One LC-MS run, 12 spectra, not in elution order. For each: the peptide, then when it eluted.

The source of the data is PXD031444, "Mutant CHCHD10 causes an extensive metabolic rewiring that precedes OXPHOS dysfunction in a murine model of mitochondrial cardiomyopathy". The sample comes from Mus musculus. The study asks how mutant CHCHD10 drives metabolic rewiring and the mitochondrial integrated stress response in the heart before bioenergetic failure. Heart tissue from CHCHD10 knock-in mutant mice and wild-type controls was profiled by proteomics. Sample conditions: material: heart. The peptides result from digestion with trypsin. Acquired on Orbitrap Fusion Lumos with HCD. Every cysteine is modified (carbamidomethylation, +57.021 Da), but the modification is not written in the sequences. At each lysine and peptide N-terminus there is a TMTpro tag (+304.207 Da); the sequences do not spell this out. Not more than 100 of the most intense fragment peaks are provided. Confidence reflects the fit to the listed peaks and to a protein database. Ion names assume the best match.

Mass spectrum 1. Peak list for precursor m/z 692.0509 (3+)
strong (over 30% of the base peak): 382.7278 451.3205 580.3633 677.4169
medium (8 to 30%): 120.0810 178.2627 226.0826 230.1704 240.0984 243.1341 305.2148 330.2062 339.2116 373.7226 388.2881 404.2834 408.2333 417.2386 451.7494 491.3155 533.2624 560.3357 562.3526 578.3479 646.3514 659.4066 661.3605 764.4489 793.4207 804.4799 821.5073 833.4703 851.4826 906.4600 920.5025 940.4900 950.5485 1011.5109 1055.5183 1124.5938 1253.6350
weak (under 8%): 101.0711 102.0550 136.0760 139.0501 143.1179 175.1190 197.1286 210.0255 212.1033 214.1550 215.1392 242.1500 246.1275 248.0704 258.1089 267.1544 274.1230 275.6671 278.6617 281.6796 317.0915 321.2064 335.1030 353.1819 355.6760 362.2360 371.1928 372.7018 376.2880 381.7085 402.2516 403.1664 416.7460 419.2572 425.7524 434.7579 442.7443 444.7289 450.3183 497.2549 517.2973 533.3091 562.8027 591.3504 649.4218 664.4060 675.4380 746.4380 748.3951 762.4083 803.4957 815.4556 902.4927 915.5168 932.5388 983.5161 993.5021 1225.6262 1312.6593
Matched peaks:
* 451.3205 = y1 +K
* 580.3633 = y2 +E
* 821.5073 = y4 +QL
* 950.5485 = y5 +E
* 404.2834 = b1 +V
* 491.3155 = b2 +S
* 578.3479 = b3 +S
* 677.4169 = b4 +V
* 764.4489 = b5 +S
* 851.4826 = b6 +S
* 1011.5109 = b7 +C
* 1124.5938 = b8 +L
* 1253.6350 = b9 +E
* 562.3526 = y2-H2O
* 281.6796 = y2-H2O²⁺
* 675.4380 = y3-H2O
* 803.4957 = y4-H2O
* 804.4799 = y4-NH3
* 402.2516 = y4-H2O²⁺
* 932.5388 = y5-H2O
* 560.3357 = b3-H2O
* 659.4066 = b4-H2O
* 746.4380 = b5-H2O
* 833.4703 = b6-H2O
* 993.5021 = b7-H2O
* 376.2880 = a1
* 649.4218 = a4
* 983.5161 = a7
* 214.1550 = internal QL-CO
* 215.1392 = internal LE-CO
* 240.0984 = internal EQ-H2O
* 242.1500 = internal QL
* 243.1341 = internal LE
* 246.1275 = internal CL-CO
* 248.0704 = internal SC
* 258.1089 = internal EQ
* 274.1230 = internal CL
* 317.0915 = internal SSC-H2O
* 335.1030 = internal SSC
* 353.1819 = internal LEQ-H2O
* 371.1928 = internal LEQ
* 403.1664 = internal CLE
* 101.0711 = immonium Q
* 102.0550 = immonium E
* 305.2148 = tag ion
Peptide call: VSSVSSCLEQLEK (prob. 0.99)
Elution time: 72.3 minutes

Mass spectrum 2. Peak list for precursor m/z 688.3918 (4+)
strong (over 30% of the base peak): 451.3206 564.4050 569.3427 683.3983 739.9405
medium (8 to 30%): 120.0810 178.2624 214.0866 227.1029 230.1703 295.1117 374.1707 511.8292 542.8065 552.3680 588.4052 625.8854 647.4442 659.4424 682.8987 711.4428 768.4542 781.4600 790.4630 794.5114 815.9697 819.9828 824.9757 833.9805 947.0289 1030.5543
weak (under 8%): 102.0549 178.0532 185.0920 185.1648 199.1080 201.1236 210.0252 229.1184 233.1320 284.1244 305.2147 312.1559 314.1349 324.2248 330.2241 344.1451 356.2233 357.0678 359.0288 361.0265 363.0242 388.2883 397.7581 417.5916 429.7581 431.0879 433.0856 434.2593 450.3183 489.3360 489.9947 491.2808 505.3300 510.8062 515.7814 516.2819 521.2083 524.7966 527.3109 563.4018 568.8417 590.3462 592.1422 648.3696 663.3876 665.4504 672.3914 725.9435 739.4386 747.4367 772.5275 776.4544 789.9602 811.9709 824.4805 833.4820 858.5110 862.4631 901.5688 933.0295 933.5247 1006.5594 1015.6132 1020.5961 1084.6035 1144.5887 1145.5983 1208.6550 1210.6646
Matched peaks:
* 451.3206 = y1 +K
* 564.4050 = y2 +I
* 711.4428 = y3 +M[+15.9949]
* 356.2233 = y3²⁺
* 858.5110 = y4 +F
* 429.7581 = y4²⁺
* 1084.6035 = y6 +PE
* 542.8065 = y6²⁺
* 434.2593 = b1 +E
* 491.2808 = b2 +G
* 590.3462 = b3 +V
* 511.8292 = b4²⁺ +K
* 569.3427 = b5²⁺ +D
* 625.8854 = b6²⁺ +I
* 683.3983 = b7²⁺ +D
* 739.9405 = b8²⁺ +I
* 790.4630 = b9²⁺ +T
* 833.9805 = b10²⁺ +S
* 947.0289 = b12²⁺ +PE
* 647.4442 = y3-CH4SO
* 324.2248 = y3-CH4SO²⁺
* 794.5114 = y4-CH4SO
* 397.7581 = y4-CH4SO²⁺
* 510.8062 = y6-CH4SO²⁺
* 781.4600 = b9-H2O²⁺
* 824.9757 = b10-H2O²⁺
* 672.3914 = precursor-CH4SO⁴⁺
* 185.0920 = internal SP
* 199.1080 = internal PE-CO
* 201.1236 = internal DI-CO
* 227.1029 = internal PE
* 229.1184 = internal DI
* 295.1117 = internal FM[+15.9949]
* 314.1349 = internal SPE
* 344.1451 = internal DID
* 374.1707 = internal PEF
* 521.2083 = internal PEFM[+15.9949]
* 776.4544 = internal KDID
* 102.0549 = immonium E
* 120.0810 = immonium F
* 305.2147 = tag ion
Peptide call: EGVKDIDITSPEFM[+15.9949]IK (prob. 0.99)
Elution time: 74.5 minutes

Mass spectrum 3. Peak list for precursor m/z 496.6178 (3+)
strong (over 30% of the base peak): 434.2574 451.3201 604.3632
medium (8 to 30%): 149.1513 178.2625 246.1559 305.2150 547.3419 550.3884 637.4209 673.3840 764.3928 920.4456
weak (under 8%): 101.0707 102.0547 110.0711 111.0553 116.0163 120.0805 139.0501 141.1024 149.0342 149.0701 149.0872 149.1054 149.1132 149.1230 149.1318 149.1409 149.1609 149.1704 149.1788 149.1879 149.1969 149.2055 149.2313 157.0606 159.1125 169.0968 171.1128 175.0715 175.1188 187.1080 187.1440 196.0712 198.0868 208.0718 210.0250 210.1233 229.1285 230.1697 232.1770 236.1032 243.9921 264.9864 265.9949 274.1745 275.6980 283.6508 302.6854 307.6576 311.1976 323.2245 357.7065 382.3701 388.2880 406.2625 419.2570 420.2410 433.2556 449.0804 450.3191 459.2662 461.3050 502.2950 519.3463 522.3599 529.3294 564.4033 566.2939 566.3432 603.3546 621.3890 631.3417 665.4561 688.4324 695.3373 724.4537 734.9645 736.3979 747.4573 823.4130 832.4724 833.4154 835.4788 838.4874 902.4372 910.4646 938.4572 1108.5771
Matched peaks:
* 451.3201 = y1 +K
* 550.3884 = y2 +V
* 275.6980 = y2²⁺
* 637.4209 = y3 +S
* 724.4537 = y4 +S
* 434.2574 = b1 +E
* 547.3419 = b2 +L
* 604.3632 = b3 +G
* 764.3928 = b4 +C
* 938.4572 = b6 +SS
* 529.3294 = b2-H2O
* 833.4154 = b5-H2O
* 920.4456 = b6-H2O
* 406.2625 = a1
* 519.3463 = a2
* 736.3979 = a4
* 910.4646 = a6
* 157.0606 = internal SS-H2O
* 159.1125 = internal SV-CO
* 169.0968 = internal SV-H2O
* 171.1128 = internal LG
* 175.0715 = internal SS
* 187.1080 = internal SV
* 102.0547 = immonium E
* 305.2150 = tag ion
Peptide call: ELGCSSVK (prob. 0.99)
Elution time: 33.7 minutes

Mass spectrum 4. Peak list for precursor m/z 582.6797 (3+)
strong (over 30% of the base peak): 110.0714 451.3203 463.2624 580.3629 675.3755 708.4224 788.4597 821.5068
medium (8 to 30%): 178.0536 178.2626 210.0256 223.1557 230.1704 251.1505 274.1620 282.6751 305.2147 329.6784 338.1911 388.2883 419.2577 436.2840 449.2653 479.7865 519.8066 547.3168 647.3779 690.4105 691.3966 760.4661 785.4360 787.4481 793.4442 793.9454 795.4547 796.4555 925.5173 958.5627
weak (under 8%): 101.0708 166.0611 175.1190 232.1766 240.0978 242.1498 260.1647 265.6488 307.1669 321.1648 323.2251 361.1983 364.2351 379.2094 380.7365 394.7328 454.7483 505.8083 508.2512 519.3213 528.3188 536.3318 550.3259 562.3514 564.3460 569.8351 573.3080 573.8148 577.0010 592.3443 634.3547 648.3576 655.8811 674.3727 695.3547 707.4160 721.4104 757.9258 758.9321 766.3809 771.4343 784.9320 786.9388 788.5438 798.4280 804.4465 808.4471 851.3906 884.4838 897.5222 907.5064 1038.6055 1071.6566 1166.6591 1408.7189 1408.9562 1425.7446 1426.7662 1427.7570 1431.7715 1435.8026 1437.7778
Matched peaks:
* 451.3203 = y1 +K
* 580.3629 = y2 +E
* 708.4224 = y3 +Q
* 821.5068 = y4 +L
* 958.5627 = y5 +H
* 479.7865 = y5²⁺
* 1071.6566 = y6 +I
* 536.3318 = y6²⁺
* 419.2577 = b1 +N
* 547.3168 = b2 +Q
* 675.3755 = b3 +Q
* 788.4597 = b4 +I
* 925.5173 = b5 +H
* 463.2624 = b5²⁺
* 1038.6055 = b6 +L
* 519.8066 = b6²⁺
* 1166.6591 = b7 +Q
* 648.3576 = b8²⁺ +E
* 562.3514 = y2-H2O
* 690.4105 = y3-H2O
* 691.3966 = y3-NH3
* 771.4343 = b4-NH3
* 907.5064 = b5-H2O
* 454.7483 = b5-NH3²⁺
* 519.3213 = a2
* 647.3779 = a3
* 760.4661 = a4
* 897.5222 = a5
* 577.0010 = precursor-NH3³⁺
* 223.1557 = internal IH-CO
* 242.1498 = internal QI
* 251.1505 = internal IH
* 364.2351 = internal IHL
* 379.2094 = internal QIH
* 508.2512 = internal HLQE
* 101.0708 = immonium Q
* 110.0714 = immonium H
* 305.2147 = tag ion
Peptide call: NQQIHLQEK (prob. 0.99)
Elution time: 28.7 minutes

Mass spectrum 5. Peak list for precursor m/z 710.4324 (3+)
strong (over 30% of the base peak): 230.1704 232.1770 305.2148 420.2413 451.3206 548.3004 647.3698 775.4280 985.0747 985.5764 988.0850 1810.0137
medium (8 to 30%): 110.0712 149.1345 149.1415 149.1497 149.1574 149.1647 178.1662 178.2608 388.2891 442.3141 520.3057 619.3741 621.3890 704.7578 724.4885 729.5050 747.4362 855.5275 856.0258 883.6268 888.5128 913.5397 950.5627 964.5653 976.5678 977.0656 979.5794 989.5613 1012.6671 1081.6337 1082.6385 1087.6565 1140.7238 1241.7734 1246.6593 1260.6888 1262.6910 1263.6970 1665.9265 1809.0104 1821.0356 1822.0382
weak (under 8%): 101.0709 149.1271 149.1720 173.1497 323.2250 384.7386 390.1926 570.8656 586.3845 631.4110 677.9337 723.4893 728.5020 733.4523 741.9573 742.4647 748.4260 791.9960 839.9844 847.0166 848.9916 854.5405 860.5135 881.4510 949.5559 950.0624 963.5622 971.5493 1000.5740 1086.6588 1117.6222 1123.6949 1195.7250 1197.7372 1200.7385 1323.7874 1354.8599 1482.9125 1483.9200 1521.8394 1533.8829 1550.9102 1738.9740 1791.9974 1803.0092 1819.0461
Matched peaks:
* 451.3206 = y1 +K
* 883.6268 = y2 +K
* 442.3141 = y2²⁺
* 1012.6671 = y3 +E
* 1140.7238 = y4 +Q
* 570.8656 = y4²⁺
* 1241.7734 = y5 +T
* 621.3890 = y5²⁺
* 1354.8599 = y6 +I
* 677.9337 = y6²⁺
* 1482.9125 = y7 +Q
* 741.9573 = y7²⁺
* 855.5275 = y9²⁺ +QV
* 420.2413 = b1 +D
* 548.3004 = b2 +Q
* 647.3698 = b3 +V
* 775.4280 = b4 +Q
* 888.5128 = b5 +I
* 989.5613 = b6 +T
* 1117.6222 = b7 +Q
* 1246.6593 = b8 +E
* 839.9844 = b9²⁺ +K
* 1123.6949 = y4-NH3
* 733.4523 = y7-NH3²⁺
* 847.0166 = y9-NH3²⁺
* 971.5493 = b6-H2O
* 520.3057 = a2
* 619.3741 = a3
* 747.4362 = a4
* 860.5135 = a5
* 704.7578 = precursor-NH3³⁺
* 101.0709 = immonium Q
* 305.2148 = tag ion
* 742.4647 = y7²⁺ 13C
* 856.0258 = y9²⁺ 13C
* 1483.9200 = y7 13C
Peptide call: DQVQITQEKK (prob. 0.99)
Elution time: 34.4 minutes

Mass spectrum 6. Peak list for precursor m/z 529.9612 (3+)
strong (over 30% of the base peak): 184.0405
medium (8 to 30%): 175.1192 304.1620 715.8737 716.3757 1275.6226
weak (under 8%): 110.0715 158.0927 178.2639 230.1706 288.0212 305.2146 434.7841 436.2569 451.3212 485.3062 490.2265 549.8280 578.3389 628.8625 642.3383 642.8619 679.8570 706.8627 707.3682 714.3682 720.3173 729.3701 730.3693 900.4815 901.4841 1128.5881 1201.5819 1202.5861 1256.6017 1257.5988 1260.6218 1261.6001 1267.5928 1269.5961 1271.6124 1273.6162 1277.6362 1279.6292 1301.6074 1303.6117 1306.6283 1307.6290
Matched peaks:
* 175.1192 = y1 +R
* 304.1620 = y2 +E
* 490.2265 = y4 +GE
* 720.3173 = y6 +TE
* 436.2569 = b1 +M
* 434.7841 = b2²⁺ +K
* 485.3062 = b3²⁺ +T
* 549.8280 = b4²⁺ +E
* 578.3389 = b5²⁺ +G
* 642.8619 = b6²⁺ +E
* 158.0927 = y1-NH3
* 305.2146 = tag ion
Peptide call: MKTEGEER (prob. 0.99)
Elution time: 16.6 minutes

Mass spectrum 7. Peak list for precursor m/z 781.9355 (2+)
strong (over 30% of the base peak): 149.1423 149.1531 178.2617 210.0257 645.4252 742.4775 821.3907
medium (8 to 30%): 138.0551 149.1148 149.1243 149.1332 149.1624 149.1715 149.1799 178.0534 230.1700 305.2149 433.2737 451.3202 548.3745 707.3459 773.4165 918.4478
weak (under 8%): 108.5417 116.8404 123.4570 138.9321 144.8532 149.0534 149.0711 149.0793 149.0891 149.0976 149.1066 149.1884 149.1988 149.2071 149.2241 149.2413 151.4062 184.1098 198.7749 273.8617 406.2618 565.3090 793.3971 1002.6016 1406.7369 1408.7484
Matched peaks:
* 451.3202 = y1 +K
* 548.3745 = y2 +P
* 645.4252 = y3 +P
* 742.4775 = y4 +P
* 433.2737 = b1 +Q
* 707.3459 = b3 +CN
* 821.3907 = b4 +N
* 918.4478 = b5 +P
* 565.3090 = a2
* 793.3971 = a4
* 773.4165 = precursor-NH3²⁺
* 305.2149 = tag ion
Peptide call: QCNNPPPK (prob. 0.99)
Elution time: 16.5 minutes

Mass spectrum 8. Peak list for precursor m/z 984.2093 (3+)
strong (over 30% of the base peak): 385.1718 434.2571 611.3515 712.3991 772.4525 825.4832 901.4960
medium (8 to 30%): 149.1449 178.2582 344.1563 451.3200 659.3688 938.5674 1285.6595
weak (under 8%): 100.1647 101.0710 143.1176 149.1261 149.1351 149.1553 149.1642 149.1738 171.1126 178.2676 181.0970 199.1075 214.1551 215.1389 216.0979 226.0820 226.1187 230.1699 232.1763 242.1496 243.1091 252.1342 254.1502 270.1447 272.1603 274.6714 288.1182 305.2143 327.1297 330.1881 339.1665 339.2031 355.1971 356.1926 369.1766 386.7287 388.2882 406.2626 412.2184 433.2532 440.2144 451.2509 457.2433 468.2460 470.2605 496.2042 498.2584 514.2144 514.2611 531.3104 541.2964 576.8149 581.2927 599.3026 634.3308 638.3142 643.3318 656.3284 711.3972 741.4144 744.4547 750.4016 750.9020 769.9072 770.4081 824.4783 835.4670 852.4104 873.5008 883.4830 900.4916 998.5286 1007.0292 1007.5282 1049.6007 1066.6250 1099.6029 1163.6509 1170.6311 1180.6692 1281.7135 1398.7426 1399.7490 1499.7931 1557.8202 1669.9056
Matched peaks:
* 451.3200 = y1 +K
* 611.3515 = y2 +C
* 712.3991 = y3 +T
* 825.4832 = y4 +I
* 938.5674 = y5 +L
* 1066.6250 = y6 +Q
* 1180.6692 = y7 +N
* 1281.7135 = y8 +T
* 434.2571 = b1 +E
* 531.3104 = b2 +P
* 659.3688 = b3 +Q
* 772.4525 = b4 +I
* 901.4960 = b5 +E
* 1099.6029 = b7 +PT
* 1170.6311 = b8 +A
* 1285.6595 = b9 +D
* 1398.7426 = b10 +L
* 1499.7931 = b11 +T
* 1669.9056 = b13 +GI
* 1049.6007 = y6-NH3
* 1163.6509 = y7-NH3
* 824.4783 = y12-H2O²⁺
* 883.4830 = b5-H2O
* 406.2626 = a1
* 744.4547 = a4
* 873.5008 = a5
* 143.1176 = internal GI-CO
* 171.1126 = internal GI
* 181.0970 = internal PT-H2O
* 199.1075 = internal PT
* 214.1551 = internal QI-CO
* 215.1389 = internal LT
* 216.0979 = internal TN
* 226.1187 = internal PQ
* 242.1496 = internal QI
* 243.1091 = internal NQ
* 252.1342 = internal PTA-H2O
* 254.1502 = internal LTG-H2O
* 270.1447 = internal PTA
* 272.1603 = internal LTG
* 288.1182 = internal TAD
* 339.2031 = internal PQI
* 344.1563 = internal TNQ
* 356.1926 = internal NQL
* 385.1718 = internal PTAD
* 457.2433 = internal ITNQ
* 468.2460 = internal PQIE
* 498.2584 = internal PTADL
* 599.3026 = internal PTADLT
* 101.0710 = immonium Q
* 305.2143 = tag ion
* 1399.7490 = b10 13C
Peptide call: EPQIEPTADLTGITNQLITCK (prob. 0.99)
Elution time: 93.4 minutes

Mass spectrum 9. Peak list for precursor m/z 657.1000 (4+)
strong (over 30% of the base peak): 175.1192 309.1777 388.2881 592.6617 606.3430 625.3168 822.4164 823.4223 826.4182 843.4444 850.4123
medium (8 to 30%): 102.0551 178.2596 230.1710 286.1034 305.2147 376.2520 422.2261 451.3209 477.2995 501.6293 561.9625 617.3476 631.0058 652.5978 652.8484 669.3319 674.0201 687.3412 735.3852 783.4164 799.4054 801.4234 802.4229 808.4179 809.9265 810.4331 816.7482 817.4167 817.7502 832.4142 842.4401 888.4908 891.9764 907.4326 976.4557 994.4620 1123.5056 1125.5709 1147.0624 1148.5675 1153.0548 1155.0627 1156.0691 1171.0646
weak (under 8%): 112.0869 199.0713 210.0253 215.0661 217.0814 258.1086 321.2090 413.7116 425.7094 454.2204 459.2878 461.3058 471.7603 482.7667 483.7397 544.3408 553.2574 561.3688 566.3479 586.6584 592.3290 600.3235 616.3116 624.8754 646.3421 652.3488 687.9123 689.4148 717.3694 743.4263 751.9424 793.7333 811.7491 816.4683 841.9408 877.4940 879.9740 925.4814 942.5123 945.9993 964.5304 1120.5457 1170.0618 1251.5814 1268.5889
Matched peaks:
* 175.1192 = y1 +R
* 617.3476 = y5
* 309.1777 = y5²⁺
* 843.4444 = y7 +PE
* 422.2261 = y7²⁺
* 942.5123 = y8 +V
* 471.7603 = y8²⁺
* 687.9123 = y9²⁺ +K
* 751.9424 = y10²⁺ +Q
* 501.6293 = y10³⁺
* 816.4683 = y11²⁺ +E
* 888.4908 = y13²⁺ +GS
* 592.6617 = y13³⁺
* 945.9993 = y14²⁺ +D
* 631.0058 = y14³⁺
* 674.0201 = y15³⁺ +E
* 1125.5709 = y17²⁺ +TE
* 376.2520 = b1 +A
* 477.2995 = b2 +T
* 606.3430 = b3 +E
* 735.3852 = b4 +E
* 850.4123 = b5 +D
* 907.4326 = b6 +G
* 994.4620 = b7 +S
* 1123.5056 = b8 +E
* 842.4401 = b10²⁺ +QK
* 891.9764 = b11²⁺ +V
* 600.3235 = y5-NH3
* 826.4182 = y7-NH3
* 413.7116 = y7-NH3²⁺
* 925.4814 = y8-NH3
* 743.4263 = y10-NH3²⁺
* 879.9740 = y13-NH3²⁺
* 459.2878 = b2-H2O
* 717.3694 = b4-H2O
* 976.4557 = b7-H2O
* 822.4164 = a5
* 652.5978 = precursor-H2O⁴⁺
* 652.8484 = precursor-NH3⁴⁺
* 199.0713 = internal SE-H2O
* 217.0814 = internal SE
* 258.1086 = internal EQ
* 561.3688 = internal QK
* 669.3319 = internal PEATNR
* 102.0551 = immonium E
* 112.0869 = immonium R-NH3
* 305.2147 = tag ion
Peptide call: ATEEDGSEQKVPEATNRR (prob. 0.99)
Elution time: 18.3 minutes

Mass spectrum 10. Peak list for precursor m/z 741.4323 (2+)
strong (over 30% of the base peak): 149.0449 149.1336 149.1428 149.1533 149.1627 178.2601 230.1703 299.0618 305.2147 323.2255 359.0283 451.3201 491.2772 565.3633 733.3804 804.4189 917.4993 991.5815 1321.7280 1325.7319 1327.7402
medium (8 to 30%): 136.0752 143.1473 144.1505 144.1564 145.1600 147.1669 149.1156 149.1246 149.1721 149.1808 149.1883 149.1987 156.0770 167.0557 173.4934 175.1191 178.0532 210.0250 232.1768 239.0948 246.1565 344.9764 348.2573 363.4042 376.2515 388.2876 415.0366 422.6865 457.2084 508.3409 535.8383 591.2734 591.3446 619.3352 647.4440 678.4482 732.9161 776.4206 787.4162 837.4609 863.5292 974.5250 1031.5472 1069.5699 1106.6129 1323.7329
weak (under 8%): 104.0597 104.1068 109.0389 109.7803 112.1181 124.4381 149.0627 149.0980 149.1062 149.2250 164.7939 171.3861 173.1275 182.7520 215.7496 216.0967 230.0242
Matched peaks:
* 451.3201 = y1 +K
* 508.3409 = y2 +G
* 565.3633 = y3 +G
* 678.4482 = y4 +L
* 863.5292 = y6 +NA
* 991.5815 = y8 +GA
* 1106.6129 = y9 +D
* 376.2515 = b1 +A
* 491.2772 = b2 +D
* 619.3352 = b4 +GA
* 733.3804 = b5 +N
* 804.4189 = b6 +A
* 917.4993 = b7 +L
* 974.5250 = b8 +G
* 1031.5472 = b9 +G
* 348.2573 = a1
* 591.3446 = a4
* 776.4206 = a6
* 732.9161 = precursor-NH3²⁺
* 305.2147 = tag ion
Peptide call: ADGANALGGK (prob. 0.99)
Elution time: 31.5 minutes

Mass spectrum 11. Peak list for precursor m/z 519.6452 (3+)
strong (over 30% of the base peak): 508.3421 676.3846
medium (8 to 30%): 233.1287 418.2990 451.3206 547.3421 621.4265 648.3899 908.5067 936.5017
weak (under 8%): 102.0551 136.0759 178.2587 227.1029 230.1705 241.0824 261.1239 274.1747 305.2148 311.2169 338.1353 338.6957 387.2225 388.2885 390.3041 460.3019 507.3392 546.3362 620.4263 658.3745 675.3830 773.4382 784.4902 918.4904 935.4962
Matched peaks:
* 451.3206 = y1 +K
* 508.3421 = y2 +G
* 621.4265 = y3 +L
* 311.2169 = y3²⁺
* 784.4902 = y4 +Y
* 418.2990 = b1 +L
* 547.3421 = b2 +E
* 676.3846 = b3 +E
* 773.4382 = b4 +P
* 936.5017 = b5 +Y
* 658.3745 = b3-H2O
* 918.4904 = b5-H2O
* 390.3041 = a1
* 648.3899 = a3
* 908.5067 = a5
* 227.1029 = internal EP
* 233.1287 = internal PY-CO
* 261.1239 = internal PY
* 102.0551 = immonium E
* 136.0759 = immonium Y
* 305.2148 = tag ion
Peptide call: LEEPYLGK (prob. 0.99)
Elution time: 58.4 minutes

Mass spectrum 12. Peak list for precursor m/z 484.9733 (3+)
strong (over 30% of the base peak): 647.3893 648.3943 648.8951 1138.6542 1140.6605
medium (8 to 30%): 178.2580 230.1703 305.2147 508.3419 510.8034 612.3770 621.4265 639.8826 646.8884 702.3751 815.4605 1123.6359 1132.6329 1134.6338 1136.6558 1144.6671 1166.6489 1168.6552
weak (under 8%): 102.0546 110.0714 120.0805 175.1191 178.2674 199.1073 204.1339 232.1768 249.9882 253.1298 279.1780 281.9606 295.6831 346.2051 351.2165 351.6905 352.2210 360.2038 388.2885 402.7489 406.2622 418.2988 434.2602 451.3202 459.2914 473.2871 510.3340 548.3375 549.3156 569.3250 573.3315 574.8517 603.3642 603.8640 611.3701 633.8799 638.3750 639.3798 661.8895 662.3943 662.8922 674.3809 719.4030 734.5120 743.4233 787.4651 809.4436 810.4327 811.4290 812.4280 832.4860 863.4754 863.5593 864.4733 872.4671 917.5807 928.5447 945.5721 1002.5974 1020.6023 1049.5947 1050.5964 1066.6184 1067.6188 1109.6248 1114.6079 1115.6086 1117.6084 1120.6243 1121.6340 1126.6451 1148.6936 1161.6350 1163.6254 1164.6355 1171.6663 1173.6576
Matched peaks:
* 451.3202 = y1 +K
* 508.3419 = y2 +G
* 621.4265 = y3 +L
* 734.5120 = y4 +L
* 863.5593 = y5 +E
* 510.3340 = y6²⁺ +R
* 434.2602 = b1 +E
* 295.6831 = b2²⁺ +R
* 719.4030 = b3 +E
* 360.2038 = b3²⁺
* 832.4860 = b4 +L
* 945.5721 = b5 +L
* 473.2871 = b5²⁺
* 1002.5974 = b6 +G
* 573.3315 = b2-NH3
* 702.3751 = b3-NH3
* 351.6905 = b3-NH3²⁺
* 815.4605 = b4-NH3
* 928.5447 = b5-NH3
* 406.2622 = a1
* 917.5807 = a5
* 102.0546 = immonium E
* 305.2147 = tag ion
Peptide call: ERELLGK (prob. 0.99)
Elution time: 35.3 minutes